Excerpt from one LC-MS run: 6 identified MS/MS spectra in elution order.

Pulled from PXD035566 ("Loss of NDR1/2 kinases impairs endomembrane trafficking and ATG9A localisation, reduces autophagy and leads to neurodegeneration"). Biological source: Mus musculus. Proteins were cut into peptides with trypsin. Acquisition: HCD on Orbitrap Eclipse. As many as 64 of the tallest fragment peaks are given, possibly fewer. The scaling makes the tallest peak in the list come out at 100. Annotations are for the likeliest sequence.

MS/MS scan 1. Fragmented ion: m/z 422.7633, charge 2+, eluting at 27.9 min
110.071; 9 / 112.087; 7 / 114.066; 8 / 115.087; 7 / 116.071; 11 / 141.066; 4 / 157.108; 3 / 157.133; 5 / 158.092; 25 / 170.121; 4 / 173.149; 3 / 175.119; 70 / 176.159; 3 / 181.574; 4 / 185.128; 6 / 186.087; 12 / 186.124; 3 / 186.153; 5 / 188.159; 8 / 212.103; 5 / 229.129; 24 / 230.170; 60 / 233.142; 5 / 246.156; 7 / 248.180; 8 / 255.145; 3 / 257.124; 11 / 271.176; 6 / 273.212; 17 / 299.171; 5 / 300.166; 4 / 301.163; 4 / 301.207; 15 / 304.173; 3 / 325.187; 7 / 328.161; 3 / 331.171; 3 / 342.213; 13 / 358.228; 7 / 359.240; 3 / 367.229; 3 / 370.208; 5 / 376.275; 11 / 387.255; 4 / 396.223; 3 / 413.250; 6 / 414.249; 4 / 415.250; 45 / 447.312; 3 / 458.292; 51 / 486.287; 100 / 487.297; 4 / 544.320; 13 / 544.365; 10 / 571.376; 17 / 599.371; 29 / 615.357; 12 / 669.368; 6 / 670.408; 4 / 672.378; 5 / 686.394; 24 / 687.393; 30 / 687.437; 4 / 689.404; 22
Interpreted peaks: 112.087: R-17 immonium, 157.108: y1-18, 157.133: AL-28 internal, 158.092: y1-17, 175.119: y1, 185.128: AL internal, 186.087: GGA internal, 229.129: y2-17, 230.170: cleaved tag, 246.156: y2, 273.212: a1, 299.171: GGAL internal, 301.207: b1, 342.213: y3-17, 358.228: b2, 359.240: y3, 387.255: a3, 413.250: y4-17, 414.249: precursor-17^2, 415.250: b3, 458.292: a4, 486.287: b4, 487.297: y5, 544.320: y6, 571.376: a5, 599.371: b5, 670.408: b6
ID: (tmt)-AGGALAR, 0.99

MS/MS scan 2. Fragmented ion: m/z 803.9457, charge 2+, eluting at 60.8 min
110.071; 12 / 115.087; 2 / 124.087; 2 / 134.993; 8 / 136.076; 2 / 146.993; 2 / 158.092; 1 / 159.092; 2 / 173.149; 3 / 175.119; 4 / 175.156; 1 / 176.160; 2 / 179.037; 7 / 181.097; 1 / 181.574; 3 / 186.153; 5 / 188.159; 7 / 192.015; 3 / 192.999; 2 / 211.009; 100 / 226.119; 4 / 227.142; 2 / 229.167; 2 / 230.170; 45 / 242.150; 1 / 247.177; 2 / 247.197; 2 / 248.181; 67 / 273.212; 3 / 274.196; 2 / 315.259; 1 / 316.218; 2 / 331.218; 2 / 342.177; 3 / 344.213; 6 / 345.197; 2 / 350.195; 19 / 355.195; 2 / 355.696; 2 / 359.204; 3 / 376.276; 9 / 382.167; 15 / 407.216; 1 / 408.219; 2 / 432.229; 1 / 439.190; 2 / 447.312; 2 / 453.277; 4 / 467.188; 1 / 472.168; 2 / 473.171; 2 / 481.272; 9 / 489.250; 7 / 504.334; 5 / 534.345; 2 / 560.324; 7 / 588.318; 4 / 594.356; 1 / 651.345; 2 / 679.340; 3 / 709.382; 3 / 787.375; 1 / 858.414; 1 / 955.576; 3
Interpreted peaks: 230.170: cleaved tag, 345.197: b1, 376.276: y1, 432.229: b2, 447.312: y2, 489.250: b3, 534.345: y3, 560.324: a4, 588.318: b4, 955.576: y7-64
ID: (tmt)-DSGVPM(ox)LQSAK(tmt), 0.90

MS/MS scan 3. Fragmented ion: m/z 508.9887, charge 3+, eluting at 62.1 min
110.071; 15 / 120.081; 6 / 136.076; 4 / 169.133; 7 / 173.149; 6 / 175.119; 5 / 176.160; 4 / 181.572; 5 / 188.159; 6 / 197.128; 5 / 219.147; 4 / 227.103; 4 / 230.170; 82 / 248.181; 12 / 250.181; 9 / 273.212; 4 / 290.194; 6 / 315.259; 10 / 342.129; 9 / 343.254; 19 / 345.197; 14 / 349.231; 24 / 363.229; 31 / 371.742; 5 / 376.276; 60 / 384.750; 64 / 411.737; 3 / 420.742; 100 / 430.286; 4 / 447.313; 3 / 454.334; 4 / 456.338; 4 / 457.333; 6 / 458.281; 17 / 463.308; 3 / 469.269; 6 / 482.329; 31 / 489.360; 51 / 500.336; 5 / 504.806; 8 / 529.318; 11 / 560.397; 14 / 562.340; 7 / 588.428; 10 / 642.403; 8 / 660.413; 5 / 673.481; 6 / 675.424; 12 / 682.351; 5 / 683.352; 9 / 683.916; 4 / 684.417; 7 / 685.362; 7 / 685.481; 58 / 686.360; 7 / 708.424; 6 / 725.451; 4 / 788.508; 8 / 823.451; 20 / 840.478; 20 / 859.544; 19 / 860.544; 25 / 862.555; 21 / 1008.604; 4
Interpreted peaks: 169.133: PV-28 internal, 197.128: PV internal, 227.103: PE internal, 230.170: cleaved tag, 250.181: b2^2, 290.194: b3-17^2, 315.259: a1, 342.129: PED internal, 343.254: b1, 363.229: b4^2, 376.276: y1, 411.737: b5-18^2, 420.742: b5^2, 469.269: b6^2, 482.329: b2-17, 489.360: y2, 588.428: y3, 685.481: y4, 708.424: b4-17, 725.451: b4, 823.451: b5-17, 840.478: b5
ID: (tmt)-LRPEDPVLK(tmt), 0.99

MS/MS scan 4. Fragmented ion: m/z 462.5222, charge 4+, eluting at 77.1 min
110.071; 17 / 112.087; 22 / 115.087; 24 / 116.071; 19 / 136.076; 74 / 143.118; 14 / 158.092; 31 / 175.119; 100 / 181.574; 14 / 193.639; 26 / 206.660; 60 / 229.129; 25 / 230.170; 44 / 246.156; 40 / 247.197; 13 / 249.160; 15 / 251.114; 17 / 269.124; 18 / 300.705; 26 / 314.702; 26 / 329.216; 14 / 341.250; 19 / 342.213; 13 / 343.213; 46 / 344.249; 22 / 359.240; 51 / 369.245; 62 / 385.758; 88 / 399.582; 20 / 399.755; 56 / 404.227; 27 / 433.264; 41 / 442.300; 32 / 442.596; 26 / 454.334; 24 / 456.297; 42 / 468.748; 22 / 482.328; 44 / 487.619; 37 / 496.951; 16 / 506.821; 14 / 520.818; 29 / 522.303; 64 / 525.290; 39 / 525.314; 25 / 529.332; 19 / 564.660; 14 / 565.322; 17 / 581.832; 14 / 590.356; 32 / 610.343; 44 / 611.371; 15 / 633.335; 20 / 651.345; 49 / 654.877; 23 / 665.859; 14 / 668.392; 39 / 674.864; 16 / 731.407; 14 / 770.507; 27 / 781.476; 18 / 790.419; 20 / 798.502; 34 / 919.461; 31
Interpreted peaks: 112.087: R-17 immonium, 136.076: Y immonium, 158.092: y1-17, 175.119: y1, 193.639: b1^2, 229.129: y2-17, 230.170: cleaved tag, 246.156: y2, 314.702: b3^2, 342.213: y3-17, 343.213: b4^2, 359.240: y3, 399.582: b8^3, 399.755: b5^2, 404.227: y6^2, 442.596: b9^3, 456.297: b6^2, 468.748: y7^2, 482.328: b2-17, 496.951: b10^3, 520.818: b7^2, 522.303: y4, 525.290: y8^2, 581.832: y9^2, 590.356: b8-17^2, 610.343: y10^2, 611.371: b3-17, 633.335: y5-18, 651.345: y5, 654.877: b9-17^2, 665.859: y11-18^2, 668.392: b4-17, 674.864: y11^2, 731.407: y12^2, 770.507: a5, 781.476: b5-17, 790.419: y6-17, 798.502: b5, 919.461: y7-17
ID: (tmt)-RIEGLIEREYLAR, 0.99

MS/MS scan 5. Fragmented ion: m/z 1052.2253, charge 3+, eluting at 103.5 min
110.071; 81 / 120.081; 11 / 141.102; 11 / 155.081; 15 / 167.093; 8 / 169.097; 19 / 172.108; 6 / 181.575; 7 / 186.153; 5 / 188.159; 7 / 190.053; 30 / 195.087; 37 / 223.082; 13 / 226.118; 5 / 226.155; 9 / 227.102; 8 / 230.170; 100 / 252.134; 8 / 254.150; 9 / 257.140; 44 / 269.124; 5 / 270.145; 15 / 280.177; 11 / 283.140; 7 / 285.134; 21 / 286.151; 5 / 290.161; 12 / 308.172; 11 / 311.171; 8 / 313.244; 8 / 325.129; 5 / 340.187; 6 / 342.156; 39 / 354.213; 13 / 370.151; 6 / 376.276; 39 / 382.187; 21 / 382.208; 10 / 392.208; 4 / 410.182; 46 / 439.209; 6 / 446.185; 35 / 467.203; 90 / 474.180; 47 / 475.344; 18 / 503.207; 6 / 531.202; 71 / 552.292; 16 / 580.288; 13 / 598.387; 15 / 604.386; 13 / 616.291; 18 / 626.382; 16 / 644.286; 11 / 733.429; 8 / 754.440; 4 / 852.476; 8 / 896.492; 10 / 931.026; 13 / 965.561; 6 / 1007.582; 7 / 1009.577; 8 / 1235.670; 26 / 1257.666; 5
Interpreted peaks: 110.071: H immonium, 120.081: F immonium, 190.053: b1, 226.118: GAP internal, 230.170: cleaved tag, 252.134: PAT-18 internal, 254.150: PGV internal, 269.124: PGN internal, 270.145: PAT internal, 283.140: GAPG internal, 308.172: HGI internal, 311.171: PGVG internal, 340.187: PEL internal, 342.156: FHG internal, 376.276: y1, 382.208: PGVGA internal, 410.182: b3-64, 446.185: a3, 467.203: b4-64, 474.180: b3, 475.344: y2, 503.207: a4, 531.202: b4, 580.288: b5-64, 604.386: y3, 616.291: a5, 626.382: PGNK(tmt) internal, 644.286: b5, 733.429: y4, 852.476: PGNK(tmt)PE internal, 896.492: y5, 931.026: y12^2, 1009.577: y6, 1235.670: y8
ID: (ac)-M(ox)FHGIPATPGVGAPGNK(tmt)PELYEEVK(tmt), 0.99

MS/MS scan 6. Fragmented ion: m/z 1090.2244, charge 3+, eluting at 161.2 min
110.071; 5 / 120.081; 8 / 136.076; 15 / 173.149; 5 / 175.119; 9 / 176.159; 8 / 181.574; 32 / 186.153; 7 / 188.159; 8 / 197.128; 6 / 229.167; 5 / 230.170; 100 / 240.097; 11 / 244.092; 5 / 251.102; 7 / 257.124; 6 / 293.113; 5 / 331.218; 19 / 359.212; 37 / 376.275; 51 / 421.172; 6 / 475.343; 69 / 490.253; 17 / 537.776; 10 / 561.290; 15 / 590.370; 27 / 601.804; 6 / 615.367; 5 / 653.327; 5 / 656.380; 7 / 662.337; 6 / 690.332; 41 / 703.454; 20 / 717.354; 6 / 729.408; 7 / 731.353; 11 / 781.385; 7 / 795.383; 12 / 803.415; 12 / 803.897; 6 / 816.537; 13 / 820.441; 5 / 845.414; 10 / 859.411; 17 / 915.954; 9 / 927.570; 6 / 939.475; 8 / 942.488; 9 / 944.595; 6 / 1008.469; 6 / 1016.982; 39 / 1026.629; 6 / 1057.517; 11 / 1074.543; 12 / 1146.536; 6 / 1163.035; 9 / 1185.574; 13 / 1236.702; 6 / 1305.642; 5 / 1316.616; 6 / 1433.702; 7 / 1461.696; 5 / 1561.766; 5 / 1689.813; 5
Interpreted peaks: 136.076: Y immonium, 230.170: cleaved tag, 244.092: DQ internal, 257.124: QQ internal, 293.113: YE internal, 331.218: a1, 359.212: b1, 376.275: y1, 421.172: YEQ internal, 475.343: y2, 490.253: b2, 537.776: b7^2, 561.290: b3, 590.370: y3, 601.804: b8^2, 662.337: a4, 690.332: b4, 703.454: y4, 731.353: b10^2, 795.383: b11^2, 803.415: b5, 816.537: y5, 859.411: b12^2, 915.954: b13^2, 927.570: y6-17, 942.488: b6-17, 944.595: y6, 1008.469: b15-17^2, 1016.982: b15^2, 1057.517: b7-17, 1074.543: b7, 1163.035: b17^2, 1185.574: b8-17, 1236.702: y8, 1316.616: b9-17, 1433.702: a10, 1461.696: b10
ID: (tmt)-EMAEIRDQMQQQLSDYEQLLDVK(tmt), 0.99